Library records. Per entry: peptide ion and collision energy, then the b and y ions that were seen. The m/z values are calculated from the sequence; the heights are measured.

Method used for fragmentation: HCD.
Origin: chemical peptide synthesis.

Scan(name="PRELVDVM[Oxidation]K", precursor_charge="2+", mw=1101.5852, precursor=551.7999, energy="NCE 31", peakList=[
    (710.383, 100, "b6"),
    (809.452, 48, "b7"),
    (147.113, 22, "y1"),
    (393.217, 21, "y3"),
    (294.148, 20, "y2"),
    (956.487, 16, "b8"),
    (355.695, 13, "b6^2"),
    (595.356, 12, "b5"),
    (254.161, 6, "b2"),
    (405.229, 6, "b7^2"),
    (496.288, 4, "b4"),
    (508.244, 4, "y4"),
    (478.747, 3, "b8^2"),
    (383.204, 2, "b3"),
    (849.439, 2, "y7")
])

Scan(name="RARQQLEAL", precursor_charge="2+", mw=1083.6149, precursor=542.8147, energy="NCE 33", peakList=[
    (441.749, 100, "b7^2"),
    (203.139, 27, "y2"),
    (477.267, 27, "b8^2"),
    (132.102, 23, "y1"),
    (320.686, 15, "b5^2"),
    (256.656, 12, "b4^2"),
    (377.228, 10, "b6^2"),
    (512.305, 8, "b4"),
    (928.521, 7, "y8"),
    (384.247, 6, "b3"),
    (332.182, 3, "y3"),
    (228.146, 2, "b2"),
    (857.484, 2, "y7")
])

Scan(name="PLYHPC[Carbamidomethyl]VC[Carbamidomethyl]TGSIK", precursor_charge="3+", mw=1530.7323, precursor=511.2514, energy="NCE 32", peakList=[
    (511.244, 100, "y9^2"),
    (1021.481, 74, "y9"),
    (717.847, 32, "y12^2"),
    (764.397, 27, "y7"),
    (924.428, 27, "y8"),
    (665.329, 25, "y6"),
    (147.113, 22, "y1"),
    (579.773, 22, "y10^2"),
    (211.144, 17, "b2"),
    (374.207, 12, "b3"),
    (661.305, 12, "y11^2"),
    (384.679, 10, "b6^2"),
    (505.298, 10, "y5"),
    (404.250, 8, "y4"),
    (867.418, 6, "b7"),
    (260.197, 5, "y2"),
    (256.137, 4, "b4^2"),
    (347.229, 4, "y3"),
    (434.213, 4, "b7^2"),
    (514.228, 3, "b8^2"),
    (768.350, 3, "b6"),
    (1027.449, 3, "b8"),
    (1158.539, 3, "y10"),
    (1272.550, 3, "b11"),
    (462.717, 1, "y8^2"),
    (593.263, 1, "b10^2"),
    (608.319, 1, "b5"),
    (1185.518, 1, "b10")
])

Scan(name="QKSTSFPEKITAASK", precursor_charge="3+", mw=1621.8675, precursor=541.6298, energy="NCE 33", peakList=[
    (472.774, 100, "y9^2"),
    (683.864, 91, "y13^2"),
    (590.351, 57, "y6"),
    (477.267, 49, "y5"),
    (944.541, 47, "y9"),
    (147.113, 34, "y1"),
    (234.145, 32, "y2"),
    (718.446, 28, "y7"),
    (640.348, 22, "y12^2"),
    (546.308, 21, "y10^2"),
    (376.219, 15, "y4"),
    (847.488, 15, "y8"),
    (359.727, 14, "y7^2"),
    (589.824, 14, "y11^2"),
    (305.182, 13, "y3"),
    (747.912, 7, "y14^2"),
    (679.341, 4, "b6"),
    (905.436, 4, "b8"),
    (1178.642, 4, "y11"),
    (257.161, 3, "b2"),
    (424.248, 3, "y8^2"),
    (1091.609, 3, "y10")
])

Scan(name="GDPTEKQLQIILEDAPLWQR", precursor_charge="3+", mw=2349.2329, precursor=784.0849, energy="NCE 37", peakList=[
    (770.431, 100, "y6"),
    (699.394, 97, "y5"),
    (885.458, 53, "y7"),
    (1127.584, 51, "y9"),
    (1014.500, 49, "y8"),
    (997.495, 29, "b9"),
    (175.119, 25, "y1"),
    (1110.579, 22, "b10"),
    (489.257, 20, "y3"),
    (869.436, 17, "b8"),
    (499.251, 15, "b9^2"),
    (1240.668, 15, "y10"),
    (555.793, 11, "b10^2"),
    (602.341, 11, "y4"),
    (756.352, 10, "b7"),
    (826.430, 10, "b15^2"),
    (303.178, 9, "y2"),
    (350.200, 9, "y5^2"),
    (500.199, 8, "b5"),
    (628.294, 5, "b6"),
    (1223.663, 5, "b11"),
    (435.222, 4, "b8^2"),
    (173.056, 3, "b2"),
    (245.132, 3, "y3^2"),
    (1353.753, 3, "y11"),
    (270.108, 2, "b3"),
    (371.156, 2, "b4")
])

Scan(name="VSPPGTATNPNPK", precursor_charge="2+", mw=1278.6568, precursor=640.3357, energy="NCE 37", peakList=[
    (547.285, 100, "y11^2"),
    (244.166, 72, "y2"),
    (996.511, 58, "y10"),
    (498.759, 49, "y10^2"),
    (455.261, 36, "y4"),
    (899.458, 33, "y9"),
    (670.352, 14, "y6"),
    (741.389, 14, "y7"),
    (438.235, 12, "b5"),
    (842.437, 12, "y8"),
    (569.304, 8, "y5"),
    (147.113, 6, "y1"),
    (1093.564, 5, "y11"),
    (187.108, 4, "b2"),
    (358.208, 3, "y3")
])

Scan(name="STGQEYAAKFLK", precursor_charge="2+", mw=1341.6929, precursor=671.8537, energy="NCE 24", peakList=[
    (577.814, 100, "y10^2"),
    (969.540, 49, "y8"),
    (840.498, 47, "y7"),
    (677.434, 35, "y6"),
    (1154.620, 34, "y10"),
    (1196.595, 28, "b11"),
    (147.113, 27, "y1"),
    (628.338, 23, "y11^2"),
    (189.087, 21, "b2"),
    (407.265, 20, "y3"),
    (503.210, 16, "b5"),
    (606.397, 16, "y5"),
    (1083.510, 16, "b10"),
    (374.167, 14, "b4"),
    (535.360, 12, "y4"),
    (549.303, 12, "y9^2"),
    (260.197, 10, "y2"),
    (936.442, 9, "b9"),
    (808.347, 8, "b8"),
    (666.273, 6, "b6"),
    (737.310, 6, "b7"),
    (1097.599, 5, "y9"),
    (542.259, 4, "b10^2"),
    (485.274, 2, "y8^2"),
    (598.801, 2, "b11^2")
])

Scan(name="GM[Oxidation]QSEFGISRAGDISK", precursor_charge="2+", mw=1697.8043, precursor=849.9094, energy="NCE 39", peakList=[
    (234.145, 100, "y2"),
    (1003.553, 78, "y10"),
    (1150.621, 77, "y11"),
    (205.064, 69, "b2"),
    (1366.696, 52, "y13"),
    (147.113, 51, "y1"),
    (833.448, 46, "y8"),
    (1279.664, 30, "y12"),
    (347.229, 27, "y3"),
    (333.123, 23, "b3"),
    (519.277, 15, "y5"),
    (590.314, 14, "y6"),
    (946.532, 14, "y9"),
    (746.416, 13, "y7"),
    (1494.755, 12, "y14"),
    (420.155, 11, "b4"),
    (1352.590, 8, "b13"),
    (462.256, 7, "y4"),
    (575.814, 4, "y11^2"),
    (683.852, 4, "y13^2")
])

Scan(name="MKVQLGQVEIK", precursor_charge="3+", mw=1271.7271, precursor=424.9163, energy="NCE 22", peakList=[
    (571.351, 100, "y10^2"),
    (673.388, 65, "y6"),
    (488.308, 55, "y4"),
    (616.366, 40, "y5"),
    (260.197, 29, "y2"),
    (147.113, 24, "y1"),
    (389.239, 18, "y3"),
    (657.375, 18, "b6"),
    (487.270, 16, "b4"),
    (507.303, 16, "y9^2"),
    (786.472, 15, "y7"),
    (300.681, 14, "b5^2"),
    (393.221, 11, "b7^2"),
    (329.191, 10, "b6^2"),
    (600.354, 10, "b5"),
    (785.434, 10, "b7"),
    (393.740, 9, "y7^2"),
    (244.658, 8, "y4^2"),
    (308.687, 7, "y5^2"),
    (260.143, 5, "b2"),
    (337.198, 4, "y6^2"),
    (442.755, 3, "b8^2"),
    (884.502, 3, "b8")
])

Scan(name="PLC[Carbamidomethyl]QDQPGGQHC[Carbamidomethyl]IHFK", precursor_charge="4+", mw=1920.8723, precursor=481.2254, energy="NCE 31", peakList=[
    (590.788, 100, "y10^2"),
    (542.261, 36, "y9^2"),
    (614.260, 25, "b5"),
    (371.175, 20, "b3"),
    (394.194, 20, "y10^3"),
    (294.181, 16, "y2"),
    (499.233, 15, "b4"),
    (704.355, 10, "y5"),
    (147.113, 8, "y1"),
    (211.144, 8, "b2"),
    (513.751, 8, "y8^2"),
    (841.414, 8, "y6"),
    (431.240, 7, "y3"),
    (421.211, 5, "y6^2"),
    (544.324, 4, "y4"),
    (742.319, 3, "b6"),
    (888.391, 3, "b15^2"),
    (1083.515, 2, "y9")
])

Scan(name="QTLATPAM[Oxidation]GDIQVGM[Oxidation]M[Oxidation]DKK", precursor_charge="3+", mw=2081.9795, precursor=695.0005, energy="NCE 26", peakList=[
    (784.859, 100, "y14^2"),
    (835.383, 35, "y15^2"),
    (927.444, 23, "y17^2"),
    (870.902, 19, "y16^2"),
    (741.327, 11, "y6"),
    (230.114, 9, "b2"),
    (840.395, 6, "y7"),
    (275.208, 5, "y2"),
    (541.273, 5, "y9^2"),
    (343.198, 4, "b3"),
    (700.815, 4, "y12^2"),
    (968.454, 4, "y8"),
    (1081.538, 4, "y9"),
    (736.333, 3, "y13^2"),
    (977.968, 3, "y18^2"),
    (147.113, 2, "y1"),
    (968.944, 2, "b18^2"),
    (414.235, 1, "b4"),
    (515.282, 1, "b5"),
    (627.297, 1, "y11^2"),
    (1253.586, 1, "y11")
])

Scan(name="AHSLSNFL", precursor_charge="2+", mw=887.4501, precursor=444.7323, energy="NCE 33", peakList=[
    (209.103, 100, "b2"),
    (132.102, 99, "y1"),
    (610.294, 90, "b6"),
    (296.135, 63, "b3"),
    (409.219, 45, "b4"),
    (496.251, 33, "b5"),
    (279.170, 29, "y2"),
    (757.363, 22, "b7"),
    (248.629, 4, "b5^2"),
    (379.185, 1, "b7^2")
])

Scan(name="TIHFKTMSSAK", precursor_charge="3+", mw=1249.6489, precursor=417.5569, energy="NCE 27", peakList=[
    (518.766, 100, "y9^2"),
    (392.214, 18, "y4"),
    (147.113, 14, "y1"),
    (624.302, 14, "y6"),
    (752.397, 14, "y7"),
    (523.254, 13, "y5"),
    (352.198, 11, "b3"),
    (899.466, 11, "y8"),
    (450.236, 10, "y8^2"),
    (215.139, 9, "b2"),
    (575.308, 6, "y10^2"),
    (218.150, 5, "y2"),
    (305.182, 4, "y3"),
    (627.361, 4, "b5"),
    (376.702, 3, "y7^2"),
    (499.266, 3, "b4"),
    (364.708, 2, "b6^2"),
    (262.131, 1, "y5^2"),
    (314.184, 1, "b5^2")
])

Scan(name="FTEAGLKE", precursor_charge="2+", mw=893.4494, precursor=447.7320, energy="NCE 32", peakList=[
    (276.155, 100, "y2"),
    (646.341, 74, "y6"),
    (747.388, 72, "y7"),
    (517.298, 66, "y5"),
    (446.261, 36, "y4"),
    (249.123, 30, "b2"),
    (389.239, 15, "y3"),
    (148.060, 14, "y1"),
    (378.166, 4, "b3")
])